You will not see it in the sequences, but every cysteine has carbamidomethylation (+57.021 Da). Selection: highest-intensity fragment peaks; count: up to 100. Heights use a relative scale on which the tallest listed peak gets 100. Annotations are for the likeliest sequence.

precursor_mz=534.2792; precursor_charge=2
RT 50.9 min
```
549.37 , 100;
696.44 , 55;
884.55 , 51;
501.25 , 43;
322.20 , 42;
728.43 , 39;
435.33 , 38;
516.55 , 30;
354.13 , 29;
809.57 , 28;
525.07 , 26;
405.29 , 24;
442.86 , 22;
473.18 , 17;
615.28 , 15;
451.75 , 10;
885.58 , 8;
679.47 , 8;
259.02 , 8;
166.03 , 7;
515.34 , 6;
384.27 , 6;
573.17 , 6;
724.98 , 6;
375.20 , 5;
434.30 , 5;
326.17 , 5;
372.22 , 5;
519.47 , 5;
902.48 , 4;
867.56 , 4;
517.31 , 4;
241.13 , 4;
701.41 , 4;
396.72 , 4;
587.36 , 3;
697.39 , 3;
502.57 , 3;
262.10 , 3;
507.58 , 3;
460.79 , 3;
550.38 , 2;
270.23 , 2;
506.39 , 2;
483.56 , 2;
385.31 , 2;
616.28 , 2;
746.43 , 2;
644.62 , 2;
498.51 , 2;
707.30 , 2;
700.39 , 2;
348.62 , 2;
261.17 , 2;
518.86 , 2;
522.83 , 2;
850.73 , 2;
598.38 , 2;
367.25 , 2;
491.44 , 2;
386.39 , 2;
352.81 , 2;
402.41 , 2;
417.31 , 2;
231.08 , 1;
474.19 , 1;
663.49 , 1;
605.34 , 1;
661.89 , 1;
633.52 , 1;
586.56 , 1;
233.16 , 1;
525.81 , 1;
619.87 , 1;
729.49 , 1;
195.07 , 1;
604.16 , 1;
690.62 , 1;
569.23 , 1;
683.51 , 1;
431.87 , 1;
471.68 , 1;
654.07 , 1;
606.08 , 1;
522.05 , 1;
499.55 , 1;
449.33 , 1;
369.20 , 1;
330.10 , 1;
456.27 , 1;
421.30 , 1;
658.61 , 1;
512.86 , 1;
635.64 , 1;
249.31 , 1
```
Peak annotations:
y1 166.03
y2 322.20
y3 435.33
y4 549.37
y5 696.44
y6 809.57
y6^2 405.29
b2 259.02
b3 372.22
b6 746.43
b7 902.48
b7^2 451.75
y5-17 679.47
b2-18 241.13
b3-18 354.13
b4-18 501.25
b5-18 615.28
b6-18 728.43
b7-18 884.55
b7-18^2 442.86
parent-18^2 525.07
y4 iso1 550.38
y5 iso1 697.39
b7-18 iso1 885.58
Peptide: EELFNLRF (confident, 99%)
Molecular formula: C50H74N12O14 | Theoretical neutral mass: 1066.5447 Da | Cleavages seen: 6 of 7 | Organism: Bacillus subtilis | Specificity: one end was not made by the enzyme

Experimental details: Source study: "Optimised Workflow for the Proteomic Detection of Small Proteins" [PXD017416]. The sample was obtained from Bacillus subtilis subsp. subtilis str. 168. Digest: trypsin. Spectra were acquired by CID fragmentation. MS2 resolution: low (0.5 m/z tolerance).